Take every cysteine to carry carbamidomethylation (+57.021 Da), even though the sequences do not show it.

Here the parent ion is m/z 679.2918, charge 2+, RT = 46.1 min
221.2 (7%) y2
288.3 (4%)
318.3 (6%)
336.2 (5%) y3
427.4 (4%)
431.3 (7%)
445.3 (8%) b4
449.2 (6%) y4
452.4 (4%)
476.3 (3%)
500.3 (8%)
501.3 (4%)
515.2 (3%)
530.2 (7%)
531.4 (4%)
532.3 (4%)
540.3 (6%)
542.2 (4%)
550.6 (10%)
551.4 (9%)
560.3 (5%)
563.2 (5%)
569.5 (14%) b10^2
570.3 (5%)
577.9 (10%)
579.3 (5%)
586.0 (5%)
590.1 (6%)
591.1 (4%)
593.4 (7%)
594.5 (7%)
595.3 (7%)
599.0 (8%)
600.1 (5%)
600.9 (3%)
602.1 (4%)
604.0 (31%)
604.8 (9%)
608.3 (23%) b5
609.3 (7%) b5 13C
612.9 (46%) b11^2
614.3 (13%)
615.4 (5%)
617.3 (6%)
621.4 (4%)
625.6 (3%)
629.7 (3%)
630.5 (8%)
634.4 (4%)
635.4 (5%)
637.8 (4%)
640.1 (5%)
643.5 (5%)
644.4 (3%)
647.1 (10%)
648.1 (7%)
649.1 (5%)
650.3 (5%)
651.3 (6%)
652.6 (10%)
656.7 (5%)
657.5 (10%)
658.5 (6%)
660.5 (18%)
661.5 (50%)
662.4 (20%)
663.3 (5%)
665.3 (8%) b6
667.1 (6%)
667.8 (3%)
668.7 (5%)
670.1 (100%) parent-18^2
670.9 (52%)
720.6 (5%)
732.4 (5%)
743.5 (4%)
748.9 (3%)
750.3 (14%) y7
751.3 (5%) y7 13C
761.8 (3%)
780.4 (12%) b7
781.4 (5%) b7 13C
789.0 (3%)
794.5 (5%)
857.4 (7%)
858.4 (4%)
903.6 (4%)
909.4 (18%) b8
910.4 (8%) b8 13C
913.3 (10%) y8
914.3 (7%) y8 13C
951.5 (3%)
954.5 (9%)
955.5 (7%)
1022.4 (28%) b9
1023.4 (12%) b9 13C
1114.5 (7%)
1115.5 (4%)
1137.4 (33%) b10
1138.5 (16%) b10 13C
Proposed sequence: KTNTYGDELDSD
Posterior probability: 99%
Modifications: none
Molecular formula: C55H84N14O26
Calculated monoisotopic mass: 1356.5681 Da
Precursor mass error: +0.7 ppm
Bonds covered: 8 of 11
Residues whose order the peaks leave open: K1-T4

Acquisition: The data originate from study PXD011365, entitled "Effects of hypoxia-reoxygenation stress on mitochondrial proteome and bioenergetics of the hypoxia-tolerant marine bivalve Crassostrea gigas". This sample is of Magallana gigas origin. Recorded for this sample: material: gill mitochondria; extract: phosphoprotein-enriched mitochondrial proteins. Proteins were proteolysed with trypsin. The technique used to fragment the peptides was CID. Fragment m/z values are accurate only to about 0.5.